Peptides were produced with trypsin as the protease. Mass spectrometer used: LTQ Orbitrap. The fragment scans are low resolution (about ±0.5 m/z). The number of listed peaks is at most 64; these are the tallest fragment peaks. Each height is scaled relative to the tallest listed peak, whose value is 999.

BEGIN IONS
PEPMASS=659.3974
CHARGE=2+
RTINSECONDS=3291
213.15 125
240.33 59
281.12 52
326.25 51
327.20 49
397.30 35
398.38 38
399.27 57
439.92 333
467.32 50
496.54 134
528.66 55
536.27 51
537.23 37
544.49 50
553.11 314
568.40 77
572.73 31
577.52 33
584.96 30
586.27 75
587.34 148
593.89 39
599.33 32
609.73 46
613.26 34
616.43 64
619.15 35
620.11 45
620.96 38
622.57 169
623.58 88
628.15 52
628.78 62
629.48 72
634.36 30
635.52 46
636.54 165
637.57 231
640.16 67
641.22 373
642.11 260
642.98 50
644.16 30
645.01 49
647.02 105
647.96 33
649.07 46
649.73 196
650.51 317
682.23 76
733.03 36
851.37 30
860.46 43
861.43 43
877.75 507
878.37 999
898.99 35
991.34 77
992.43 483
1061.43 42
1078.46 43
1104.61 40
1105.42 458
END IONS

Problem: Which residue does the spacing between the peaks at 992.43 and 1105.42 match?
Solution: The two peaks differ by 112.99; this matches leucine or isoleucine (L/I), residue mass 113.08.

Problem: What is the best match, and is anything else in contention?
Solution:
- VILNPVNTNLSK[Label:13C(6)] (confidence 99%)

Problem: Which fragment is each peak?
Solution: 467.32 -> y4, 568.40 -> y5, 682.23 -> y6, 878.37 -> y8, 992.43 -> y9, 496.54 -> y9^2, 1105.42 -> y10, 553.11 -> y10^2, 213.15 -> b2, 326.25 -> b3, 636.54 -> b6, 851.37 -> b8, 1078.46 -> b10, 860.46 -> y8-H2O, 861.43 -> y8-NH3, 1061.43 -> b10-NH3, 439.92 -> y8^2 or b4, 650.51 -> precursor-H2O^2